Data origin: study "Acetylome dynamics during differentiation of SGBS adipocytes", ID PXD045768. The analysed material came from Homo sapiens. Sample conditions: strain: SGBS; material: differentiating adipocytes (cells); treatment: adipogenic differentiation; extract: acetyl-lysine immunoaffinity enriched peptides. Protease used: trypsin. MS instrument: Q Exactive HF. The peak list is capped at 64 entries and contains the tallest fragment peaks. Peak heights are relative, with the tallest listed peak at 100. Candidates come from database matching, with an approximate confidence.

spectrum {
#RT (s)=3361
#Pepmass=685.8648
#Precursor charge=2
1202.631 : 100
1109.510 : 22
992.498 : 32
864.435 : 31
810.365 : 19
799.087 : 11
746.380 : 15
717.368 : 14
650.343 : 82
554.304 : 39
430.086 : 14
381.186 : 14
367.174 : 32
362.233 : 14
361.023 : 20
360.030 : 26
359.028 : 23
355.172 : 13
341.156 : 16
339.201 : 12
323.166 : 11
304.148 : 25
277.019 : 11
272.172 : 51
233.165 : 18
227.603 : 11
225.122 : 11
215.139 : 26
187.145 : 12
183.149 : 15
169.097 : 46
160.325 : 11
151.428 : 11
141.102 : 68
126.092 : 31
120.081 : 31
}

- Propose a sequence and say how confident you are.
  1. APPLQFYPQGPR, 0.99

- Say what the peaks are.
  120.081 -> imm(F); 141.102 -> a2; 169.097 -> b2; 272.172 -> y2; 339.201 -> internal-PLQ; 554.304 -> y5; 650.343 -> y11(2+); 717.368 -> y6; 864.435 -> y7; 992.498 -> y8; 1202.631 -> y10

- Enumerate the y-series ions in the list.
  y2, y5, y6, y7, y8, y10 and y11.